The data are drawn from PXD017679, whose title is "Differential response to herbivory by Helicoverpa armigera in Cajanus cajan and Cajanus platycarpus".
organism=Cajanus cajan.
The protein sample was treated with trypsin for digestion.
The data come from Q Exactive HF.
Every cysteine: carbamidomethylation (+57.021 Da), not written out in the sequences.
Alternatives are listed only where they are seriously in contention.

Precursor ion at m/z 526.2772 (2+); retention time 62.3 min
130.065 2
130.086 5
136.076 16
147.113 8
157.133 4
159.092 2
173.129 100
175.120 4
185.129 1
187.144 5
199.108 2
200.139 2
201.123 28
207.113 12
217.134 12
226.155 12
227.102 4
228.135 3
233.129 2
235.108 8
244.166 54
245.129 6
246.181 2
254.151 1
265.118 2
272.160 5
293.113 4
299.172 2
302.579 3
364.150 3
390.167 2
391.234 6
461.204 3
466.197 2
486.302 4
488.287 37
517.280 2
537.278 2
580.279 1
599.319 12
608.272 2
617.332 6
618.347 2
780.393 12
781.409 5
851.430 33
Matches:
1. SLAYEPFPK | 99%
Modified residues: none; Mass error: +1.2 ppm; Matched intensity: 89%; Backbone bonds with an ion: 7 of 8; Precursor neutral mass: 1050.540 Da; Order not shown by the fragments: S1-L2
Fragment ions: y1 147.113 | y2 244.166 | y3 391.234 | y4 488.287 | y5 617.332 | y6 780.393 | y7 851.430 | b2 201.123 | b3 272.160 | y1-NH3 130.086 | y2-H2O 226.155 | y5-H2O 599.319 | b3-H2O 254.151 | a2 173.129 | internal LA-CO 157.133 | internal LA 185.129 | internal EP-CO 199.108 | internal AY-CO 207.113 | internal PF-CO 217.134 | internal EP 227.102 | internal AY 235.108 | internal PF 245.129 | internal YE-CO 265.118 | internal YE 293.113 | internal AYE 364.150 | internal YEP 390.167 | internal AYEP 461.204 | Imm-Y 136.076